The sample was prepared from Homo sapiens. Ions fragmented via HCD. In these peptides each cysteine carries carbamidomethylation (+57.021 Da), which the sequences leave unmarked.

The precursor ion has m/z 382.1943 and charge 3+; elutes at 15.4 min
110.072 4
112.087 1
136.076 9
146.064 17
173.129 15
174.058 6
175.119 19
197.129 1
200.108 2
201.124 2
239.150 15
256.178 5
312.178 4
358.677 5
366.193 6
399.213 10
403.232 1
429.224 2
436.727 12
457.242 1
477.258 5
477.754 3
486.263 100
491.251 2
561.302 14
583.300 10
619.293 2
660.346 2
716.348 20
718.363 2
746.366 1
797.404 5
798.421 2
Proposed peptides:
#1 [+42.0106]-MVRPGYSHR | 99%
Mods: acetylation on the N-terminus
Fragment matches:
ion	m/z
H immonium	110.072
R-NH3 immonium	112.087
Y immonium	136.076
a1	146.064
b1	174.058
y1	175.119
y3 2+	200.108
int VR	256.178
y2	312.178
y6 2+	358.677
y3	399.213
b3	429.224
y7 2+	436.727
y8-H2O 2+	477.258
y8 2+	486.263
b5	583.300
y5	619.293
y6	716.348
b6	746.366